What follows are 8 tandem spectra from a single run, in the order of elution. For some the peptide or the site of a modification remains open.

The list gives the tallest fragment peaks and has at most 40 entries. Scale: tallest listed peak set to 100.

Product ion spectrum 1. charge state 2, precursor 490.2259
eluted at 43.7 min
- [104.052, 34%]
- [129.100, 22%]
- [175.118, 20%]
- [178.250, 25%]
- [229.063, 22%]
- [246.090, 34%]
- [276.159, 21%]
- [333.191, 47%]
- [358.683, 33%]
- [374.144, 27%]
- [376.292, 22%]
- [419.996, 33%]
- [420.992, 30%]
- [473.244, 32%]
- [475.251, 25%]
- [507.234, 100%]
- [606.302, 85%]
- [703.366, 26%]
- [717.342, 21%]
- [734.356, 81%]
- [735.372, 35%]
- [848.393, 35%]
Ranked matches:
#1 MNQVC[+71.0371]GTR (highly likely)
Fragment assignments: 104.052 immonium M, 175.118 y1, 229.063 b2-NH3, 246.090 b2, 333.191 y3, 358.683 y6-H2O²⁺, 374.144 b3, 507.234 y4, 606.302 y5, 717.342 y6-NH3, 734.356 y6, 848.393 y7

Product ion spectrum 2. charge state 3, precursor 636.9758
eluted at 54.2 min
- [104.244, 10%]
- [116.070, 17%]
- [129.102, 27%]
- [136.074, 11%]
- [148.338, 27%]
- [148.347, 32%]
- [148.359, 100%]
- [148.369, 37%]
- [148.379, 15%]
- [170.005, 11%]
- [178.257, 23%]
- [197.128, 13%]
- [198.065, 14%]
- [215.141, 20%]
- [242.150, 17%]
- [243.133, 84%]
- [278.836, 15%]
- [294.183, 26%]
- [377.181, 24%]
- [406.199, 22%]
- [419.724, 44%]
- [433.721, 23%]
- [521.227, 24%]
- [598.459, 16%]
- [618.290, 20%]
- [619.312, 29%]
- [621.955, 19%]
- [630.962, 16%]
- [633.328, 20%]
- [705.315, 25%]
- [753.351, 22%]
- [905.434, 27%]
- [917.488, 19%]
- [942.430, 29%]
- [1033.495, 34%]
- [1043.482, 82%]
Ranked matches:
#1 KKEDDHITSSSC[+71.0371]NFVK (highly likely)
Fragment assignments: 129.102 b2²⁺, 197.128 y3²⁺, 377.181 b6²⁺, 433.721 b7²⁺, 753.351 b6, 942.430 y8, 1043.482 y9

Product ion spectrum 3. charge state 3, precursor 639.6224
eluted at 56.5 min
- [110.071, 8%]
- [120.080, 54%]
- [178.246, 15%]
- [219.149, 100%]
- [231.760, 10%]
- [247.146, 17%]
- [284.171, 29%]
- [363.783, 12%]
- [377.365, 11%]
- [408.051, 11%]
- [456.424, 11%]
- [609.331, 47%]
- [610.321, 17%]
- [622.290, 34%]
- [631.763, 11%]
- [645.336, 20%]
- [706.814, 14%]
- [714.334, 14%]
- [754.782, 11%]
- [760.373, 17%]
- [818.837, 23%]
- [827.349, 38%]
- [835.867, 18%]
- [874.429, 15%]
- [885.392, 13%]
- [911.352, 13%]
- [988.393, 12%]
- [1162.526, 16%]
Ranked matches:
#1 FVQDHQSSNNDDVFHK (highly likely)
Fragment assignments: 110.071 immonium H, 120.080 immonium F, 219.149 a2, 247.146 b2, 284.171 y2, 645.336 y5, 714.334 y12²⁺, 760.373 y6, 827.349 y14-NH3²⁺, 835.867 y14²⁺, 874.429 y7, 885.392 y15²⁺, 1162.526 y10

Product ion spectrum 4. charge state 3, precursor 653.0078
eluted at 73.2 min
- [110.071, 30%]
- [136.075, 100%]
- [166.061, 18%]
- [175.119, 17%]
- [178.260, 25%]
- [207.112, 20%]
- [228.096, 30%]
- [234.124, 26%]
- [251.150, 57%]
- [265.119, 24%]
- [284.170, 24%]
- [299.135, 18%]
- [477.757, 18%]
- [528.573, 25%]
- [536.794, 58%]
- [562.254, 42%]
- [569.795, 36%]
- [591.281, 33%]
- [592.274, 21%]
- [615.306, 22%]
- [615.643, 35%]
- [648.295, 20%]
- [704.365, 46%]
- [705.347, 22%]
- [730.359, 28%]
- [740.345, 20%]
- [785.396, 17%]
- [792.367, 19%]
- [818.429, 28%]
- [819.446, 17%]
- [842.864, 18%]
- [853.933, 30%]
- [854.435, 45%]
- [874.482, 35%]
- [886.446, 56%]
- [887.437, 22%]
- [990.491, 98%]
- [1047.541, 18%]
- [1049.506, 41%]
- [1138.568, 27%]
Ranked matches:
#1 LHAAESPLPSHLINC[+71.0371]AGR (highly likely)
Fragment assignments: 110.071 immonium H, 175.119 y1, 251.150 b2, 477.757 y8²⁺, 569.795 y10²⁺, 591.281 b6-H2O, 704.365 y6, 818.429 y15²⁺, 819.446 b8, 853.933 y16²⁺, 854.435 b16-H2O²⁺, 1138.568 y10

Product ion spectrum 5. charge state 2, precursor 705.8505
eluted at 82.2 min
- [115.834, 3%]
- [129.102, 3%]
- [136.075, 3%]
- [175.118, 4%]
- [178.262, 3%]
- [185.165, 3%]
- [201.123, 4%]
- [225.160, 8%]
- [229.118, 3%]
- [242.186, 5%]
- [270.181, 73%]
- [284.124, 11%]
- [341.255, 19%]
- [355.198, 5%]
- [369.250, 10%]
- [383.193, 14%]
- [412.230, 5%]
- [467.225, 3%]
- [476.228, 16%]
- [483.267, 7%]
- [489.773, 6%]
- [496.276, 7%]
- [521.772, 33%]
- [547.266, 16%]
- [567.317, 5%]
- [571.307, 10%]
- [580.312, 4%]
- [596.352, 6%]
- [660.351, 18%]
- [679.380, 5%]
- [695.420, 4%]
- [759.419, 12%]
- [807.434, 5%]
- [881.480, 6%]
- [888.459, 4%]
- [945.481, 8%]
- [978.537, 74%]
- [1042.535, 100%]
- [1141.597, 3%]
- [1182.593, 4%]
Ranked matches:
#1 VEDM[+15.9949]LQVIYER (highly likely)
Fragment assignments: 136.075 immonium Y, 175.118 y1, 201.123 a2, 229.118 b2, 467.225 y3, 580.312 y4, 679.380 y5, 807.434 y6, 1182.593 y9

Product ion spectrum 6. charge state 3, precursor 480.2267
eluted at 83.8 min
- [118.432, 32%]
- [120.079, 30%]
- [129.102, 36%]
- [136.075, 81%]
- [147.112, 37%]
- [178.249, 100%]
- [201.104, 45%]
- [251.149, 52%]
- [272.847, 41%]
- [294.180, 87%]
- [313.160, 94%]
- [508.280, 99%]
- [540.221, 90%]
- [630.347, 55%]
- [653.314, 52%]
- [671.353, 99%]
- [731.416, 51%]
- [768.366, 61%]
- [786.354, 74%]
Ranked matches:
#1 LHC[+71.0371]DIDYDVFK (highly likely)
Fragment assignments: 120.079 immonium F, 129.102 y1-H2O, 136.075 immonium Y, 147.112 y1, 251.149 b2, 294.180 y2, 508.280 y4, 540.221 b4, 653.314 b5, 786.354 y6

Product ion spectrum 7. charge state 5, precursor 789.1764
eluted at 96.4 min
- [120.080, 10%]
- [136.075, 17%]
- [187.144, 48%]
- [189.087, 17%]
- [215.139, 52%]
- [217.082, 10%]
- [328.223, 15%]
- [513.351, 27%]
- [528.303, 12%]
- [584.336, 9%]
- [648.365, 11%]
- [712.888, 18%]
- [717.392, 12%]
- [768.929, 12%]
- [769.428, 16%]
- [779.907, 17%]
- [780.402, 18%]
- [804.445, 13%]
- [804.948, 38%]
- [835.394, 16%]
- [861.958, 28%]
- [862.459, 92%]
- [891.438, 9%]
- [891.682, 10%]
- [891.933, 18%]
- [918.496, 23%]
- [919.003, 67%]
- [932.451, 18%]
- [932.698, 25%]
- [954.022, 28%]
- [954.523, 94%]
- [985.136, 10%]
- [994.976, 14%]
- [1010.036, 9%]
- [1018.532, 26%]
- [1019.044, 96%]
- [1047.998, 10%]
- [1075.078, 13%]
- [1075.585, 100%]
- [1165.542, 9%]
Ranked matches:
#1 DTYVQFHVLSDTGFETLTGDKAAELSGSHPDYNQAK (about even)
Fragment assignments: 120.080 immonium F, 136.075 immonium Y, 189.087 a2, 217.082 b2, 835.394 y7, 994.976 y19²⁺, 1047.998 b19-NH3²⁺

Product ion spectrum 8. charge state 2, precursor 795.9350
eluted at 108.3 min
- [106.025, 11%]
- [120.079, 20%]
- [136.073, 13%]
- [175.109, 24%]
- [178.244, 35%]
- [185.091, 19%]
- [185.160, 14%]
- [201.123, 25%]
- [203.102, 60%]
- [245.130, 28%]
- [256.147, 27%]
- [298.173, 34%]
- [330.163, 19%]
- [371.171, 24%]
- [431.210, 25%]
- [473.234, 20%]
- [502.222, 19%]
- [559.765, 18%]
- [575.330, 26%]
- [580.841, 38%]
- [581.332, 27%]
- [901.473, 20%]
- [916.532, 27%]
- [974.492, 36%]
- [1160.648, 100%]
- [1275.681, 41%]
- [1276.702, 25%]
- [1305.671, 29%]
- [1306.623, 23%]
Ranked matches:
#1 TTIDPFLDLSLDIK (highly likely)
Fragment assignments: 120.079 immonium F, 175.109 a2, 185.091 b2-H2O, 201.123 int(LS), 203.102 b2, 298.173 b3-H2O, 330.163 int(TID), 431.210 b4, 473.234 int(IDPF), 575.330 y5, 916.532 y8, 1160.648 y10, 1275.681 y11

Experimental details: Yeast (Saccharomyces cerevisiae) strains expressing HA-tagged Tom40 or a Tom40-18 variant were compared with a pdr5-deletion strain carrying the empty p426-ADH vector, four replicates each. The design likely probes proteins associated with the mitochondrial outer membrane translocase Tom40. Conditions of this sample: organism: Saccharomyces cerevisiae. Digestion enzyme: trypsin. Ion dissociation was performed by HCD.